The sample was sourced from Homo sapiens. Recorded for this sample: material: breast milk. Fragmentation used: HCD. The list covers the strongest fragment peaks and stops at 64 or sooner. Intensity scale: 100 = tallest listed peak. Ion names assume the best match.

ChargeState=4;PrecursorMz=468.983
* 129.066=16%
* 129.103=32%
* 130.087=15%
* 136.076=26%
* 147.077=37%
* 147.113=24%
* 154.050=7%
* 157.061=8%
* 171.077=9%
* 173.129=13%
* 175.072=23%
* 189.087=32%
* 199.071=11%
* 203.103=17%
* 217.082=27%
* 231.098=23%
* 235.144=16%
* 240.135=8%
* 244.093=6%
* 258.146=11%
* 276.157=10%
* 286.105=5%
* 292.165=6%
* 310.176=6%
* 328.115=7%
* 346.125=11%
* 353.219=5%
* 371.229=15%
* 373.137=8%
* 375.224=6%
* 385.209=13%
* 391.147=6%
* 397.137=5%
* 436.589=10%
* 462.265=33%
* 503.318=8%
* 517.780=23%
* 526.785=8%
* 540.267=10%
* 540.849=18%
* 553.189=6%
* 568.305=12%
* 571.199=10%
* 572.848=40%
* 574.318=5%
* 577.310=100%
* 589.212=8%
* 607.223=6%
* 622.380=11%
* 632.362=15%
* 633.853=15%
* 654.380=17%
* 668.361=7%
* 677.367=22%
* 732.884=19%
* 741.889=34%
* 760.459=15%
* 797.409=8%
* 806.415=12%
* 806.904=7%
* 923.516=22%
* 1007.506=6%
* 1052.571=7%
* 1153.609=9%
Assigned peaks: y(1) = 147.113 | y(2) = 276.157 | y(3) = 375.224 | y(4) = 503.318 | y(5) = 632.362 | y(6) = 760.459 | y(7) = 923.516 | y(7) 2+ = 462.265 | y(8) = 1052.571 | y(8) 2+ = 526.785 | y(9) = 1153.609 | y(9) 2+ = 577.310 | y(9) 3+ = 385.209 | y(10) 2+ = 633.853 | y(11) 2+ = 677.367 | y(12) 2+ = 741.889 | y(13) 2+ = 806.415 | b(2) = 175.072 | b(4) = 391.147 | b(6) = 607.223 | y(1)-H2O = 129.103 | y(1)-NH3 = 130.087 | y(2)-H2O = 258.146 | y(8)-H2O 2+ = 517.780 | y(9)-H2O 2+ = 568.305 | y(11)-H2O 2+ = 668.361 | y(12)-H2O 2+ = 732.884 | y(13)-H2O 2+ = 797.409 | b(2)-H2O = 157.061 | b(3)-H2O = 244.093 | b(4)-H2O = 373.137 | b(6)-H2O = 589.212 | a(2) = 147.077 | int. SE-CO = 189.087 | int. SE-H2O = 199.071 | int. TE-CO = 203.103 | int. SE = 217.082 | int. TE = 231.098 | int. YK = 292.165 | int. SEE-H2O = 328.115 | int. SEE = 346.125 | Imm-Y = 136.076
Call: SSSEESITEYKQ[Deamidated]KVEK
Certainty: confident, 99%
Modified residues: deamidation on Q12
Molecular formula: C79H129N19O33
Theoretical neutral mass: 1871.9000 Da
Cleavages seen: 14 of 15
From protein: Beta-casein (CSN2, P05814)
Position in protein: 23-38
Protein's organism: Homo sapiens
Residues the ladder does not order: none